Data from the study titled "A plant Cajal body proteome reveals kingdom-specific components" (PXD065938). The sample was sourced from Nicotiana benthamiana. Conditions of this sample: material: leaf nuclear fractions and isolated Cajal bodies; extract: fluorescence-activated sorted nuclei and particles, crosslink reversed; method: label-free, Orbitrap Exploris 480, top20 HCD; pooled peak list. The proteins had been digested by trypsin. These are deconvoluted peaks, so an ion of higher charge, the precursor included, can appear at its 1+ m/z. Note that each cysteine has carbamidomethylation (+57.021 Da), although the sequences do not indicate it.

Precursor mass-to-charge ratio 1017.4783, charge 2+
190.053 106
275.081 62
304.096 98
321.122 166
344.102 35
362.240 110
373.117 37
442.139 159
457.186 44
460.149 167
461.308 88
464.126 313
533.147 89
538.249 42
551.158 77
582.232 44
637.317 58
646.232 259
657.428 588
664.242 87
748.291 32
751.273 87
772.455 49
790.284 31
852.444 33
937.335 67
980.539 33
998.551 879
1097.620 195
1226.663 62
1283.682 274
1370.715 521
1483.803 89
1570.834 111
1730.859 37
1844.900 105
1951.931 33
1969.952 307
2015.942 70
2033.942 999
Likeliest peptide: [Acetyl]-M[Oxidation]NCSISGEVPEDPVVSKK
Confidence: confident, 99%
Monoisotopic mass: 2032.9445 Da
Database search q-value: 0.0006
Measured neutral mass: 2032.942 Da
Order not shown by the fragments: P10-E11, P13-V14, S16-K18
Fragment matches: 2033.942 = p, 998.551 = y9, 657.428 = y6, 1370.715 = y13, 464.126 = b3, 1283.682 = y12, 646.232 = b5-H2O, 1097.620 = y10, 1570.834 = y15, 362.240 = y3, 190.053 = b1, 1844.900 = y17, 304.096 = b2, 1483.803 = y14, 533.147 = b4-H2O, 461.308 = y4, 664.242 = b5, 751.273 = b6, 551.158 = b4, 937.335 = b8, 1226.663 = y11, 275.081 = NC internal, 637.317 = PEDPVV internal, 772.455 = y7, 538.249 = PEDPV internal, 1730.859 = y16, 980.539 = y9-H2O, 790.284 = b7-H2O